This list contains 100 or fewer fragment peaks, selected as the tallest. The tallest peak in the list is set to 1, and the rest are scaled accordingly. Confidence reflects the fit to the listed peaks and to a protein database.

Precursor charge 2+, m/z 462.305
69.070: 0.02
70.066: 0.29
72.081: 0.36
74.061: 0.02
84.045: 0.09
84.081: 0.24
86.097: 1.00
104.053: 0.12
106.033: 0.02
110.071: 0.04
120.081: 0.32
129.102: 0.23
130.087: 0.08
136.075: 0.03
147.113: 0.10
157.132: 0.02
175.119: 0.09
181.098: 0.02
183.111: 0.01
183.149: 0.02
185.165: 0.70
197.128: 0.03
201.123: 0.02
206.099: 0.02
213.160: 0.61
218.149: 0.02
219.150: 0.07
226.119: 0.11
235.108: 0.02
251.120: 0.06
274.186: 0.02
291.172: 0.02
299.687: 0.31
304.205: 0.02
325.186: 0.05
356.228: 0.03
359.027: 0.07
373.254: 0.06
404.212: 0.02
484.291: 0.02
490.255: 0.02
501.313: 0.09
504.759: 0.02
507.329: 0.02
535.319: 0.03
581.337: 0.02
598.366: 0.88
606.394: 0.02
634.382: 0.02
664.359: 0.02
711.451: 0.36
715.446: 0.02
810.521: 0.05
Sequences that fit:
1. IVLPQVVR [0.99]
Modifications: none | Formula: C43H78N12O10 | Calculated monoisotopic mass: 922.5964 Da | Organism: Streptococcus mutans | Neutral mass: 922.595 Da | Order taken from the database: none
Marked peaks:
| m/z | ion |
|---|---|
| 70.066 | P immonium |
| 72.081 | V immonium |
| 84.045 | Q-NH3 immonium |
| 86.097 | L/I immonium |
| 175.119 | y1 |
| 185.165 | a2 |
| 213.160 | b2 |
| 226.119 | int. PQ |
| 274.186 | y2 |
| 291.172 | y5-NH3^2 |
| 299.687 | y5^2 |
| 325.186 | int. PQV |
| 356.228 | y6^2 |
| 373.254 | y3 |
| 484.291 | y4-NH3 |
| 501.313 | y4 |
| 581.337 | y5-NH3 |
| 598.366 | y5 |
| 711.451 | y6 |
| 810.521 | y7 |

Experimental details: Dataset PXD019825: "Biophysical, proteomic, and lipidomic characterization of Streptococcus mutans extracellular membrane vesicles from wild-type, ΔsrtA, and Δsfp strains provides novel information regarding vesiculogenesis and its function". The sample was taken from Streptococcus mutans serotype C. enzyme=trypsin. The data come from Q Exactive HF.